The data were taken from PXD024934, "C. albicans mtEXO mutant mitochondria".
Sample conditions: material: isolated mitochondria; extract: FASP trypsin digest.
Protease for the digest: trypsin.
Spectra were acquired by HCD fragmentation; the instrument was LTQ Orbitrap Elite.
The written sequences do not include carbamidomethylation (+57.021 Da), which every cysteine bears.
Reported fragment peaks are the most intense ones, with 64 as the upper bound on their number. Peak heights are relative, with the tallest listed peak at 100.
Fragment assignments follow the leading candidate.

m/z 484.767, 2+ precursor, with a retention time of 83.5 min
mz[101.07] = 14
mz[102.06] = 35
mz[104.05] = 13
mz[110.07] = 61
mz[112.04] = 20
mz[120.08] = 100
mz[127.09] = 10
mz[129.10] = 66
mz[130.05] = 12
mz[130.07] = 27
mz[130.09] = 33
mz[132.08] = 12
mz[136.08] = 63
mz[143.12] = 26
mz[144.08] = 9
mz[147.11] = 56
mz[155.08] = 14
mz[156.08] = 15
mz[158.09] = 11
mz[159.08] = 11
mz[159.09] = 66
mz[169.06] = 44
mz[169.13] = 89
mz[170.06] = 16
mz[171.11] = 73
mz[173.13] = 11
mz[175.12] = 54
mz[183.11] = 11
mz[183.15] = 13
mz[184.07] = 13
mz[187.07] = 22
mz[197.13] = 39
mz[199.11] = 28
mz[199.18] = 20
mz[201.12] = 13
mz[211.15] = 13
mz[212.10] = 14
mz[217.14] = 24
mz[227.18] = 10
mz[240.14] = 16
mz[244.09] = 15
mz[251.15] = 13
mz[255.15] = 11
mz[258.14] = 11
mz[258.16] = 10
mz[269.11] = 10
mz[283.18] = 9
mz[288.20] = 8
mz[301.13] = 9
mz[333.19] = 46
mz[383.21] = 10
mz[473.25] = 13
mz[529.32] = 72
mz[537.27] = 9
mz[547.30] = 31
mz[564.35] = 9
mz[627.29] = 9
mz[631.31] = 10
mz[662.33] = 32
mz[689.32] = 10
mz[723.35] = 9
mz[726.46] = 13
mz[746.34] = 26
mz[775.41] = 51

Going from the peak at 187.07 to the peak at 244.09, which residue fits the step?
Gap 57.02: glycine (G), residue mass 57.02.

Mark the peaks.
102.06 → a1+
129.10 → y1-H2O+
130.05 → b1+
130.09 → y1-NH3+
147.11 → y1+
159.08 → a2+
159.09 → imm(W)
169.06 → b2-H2O+
187.07 → b2+
212.10 → int(GGP)
244.09 → b3+
333.19 → y2+
383.21 → int(PVW)
529.32 → y4+
537.27 → b6+

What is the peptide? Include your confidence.
(+42.01)-SGGPVPVWK
Match confidence: high, 99%
Could also be: none found

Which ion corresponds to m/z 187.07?
Peak m/z 187.07 -> b2+: the first 2 residues (SG), charge 1+.

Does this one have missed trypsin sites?
None were missed.

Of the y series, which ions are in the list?
y1, y2 and y4.

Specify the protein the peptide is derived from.
NADH-ubiquinone oxidoreductase subunit NUO2 (NUO2, Q5AEI1), residues 2 to 10.